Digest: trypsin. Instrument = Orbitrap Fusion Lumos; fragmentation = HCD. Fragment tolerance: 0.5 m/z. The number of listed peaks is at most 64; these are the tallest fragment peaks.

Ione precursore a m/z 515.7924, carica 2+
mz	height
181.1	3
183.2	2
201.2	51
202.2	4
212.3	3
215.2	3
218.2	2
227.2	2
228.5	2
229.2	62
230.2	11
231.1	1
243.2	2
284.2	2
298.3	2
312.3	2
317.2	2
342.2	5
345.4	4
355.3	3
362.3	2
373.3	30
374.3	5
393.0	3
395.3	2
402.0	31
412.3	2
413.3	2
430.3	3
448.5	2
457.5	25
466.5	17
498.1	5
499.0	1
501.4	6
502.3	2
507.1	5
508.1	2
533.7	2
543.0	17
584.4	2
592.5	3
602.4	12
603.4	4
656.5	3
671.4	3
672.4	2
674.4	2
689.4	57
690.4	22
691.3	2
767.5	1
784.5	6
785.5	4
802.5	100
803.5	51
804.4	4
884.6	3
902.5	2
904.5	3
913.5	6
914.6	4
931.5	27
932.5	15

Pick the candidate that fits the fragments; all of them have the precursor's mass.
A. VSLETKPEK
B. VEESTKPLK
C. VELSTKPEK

C. b and y ions matched: 6 for A, 8 for B and 12 for C.

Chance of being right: 99%
Labelled peaks: 201.2 [a2]; 229.2 [b2]; 342.2 [b3]; 345.4 [y6 2+]; 355.3 [y3-H2O]; 373.3 [y3]; 374.3 [y3 isotope]; 402.0 [y7 2+]; 457.5 [y8-H2O 2+]; 466.5 [y8 2+]; 501.4 [y4]; 602.4 [y5]; 603.4 [y5 isotope]; 671.4 [y6-H2O]; 689.4 [y6]; 690.4 [y6 isotope]; 784.5 [y7-H2O]; 802.5 [y7]; 803.5 [y7 isotope]; 884.6 [b8]; 913.5 [y8-H2O]; 931.5 [y8]; 932.5 [y8 isotope]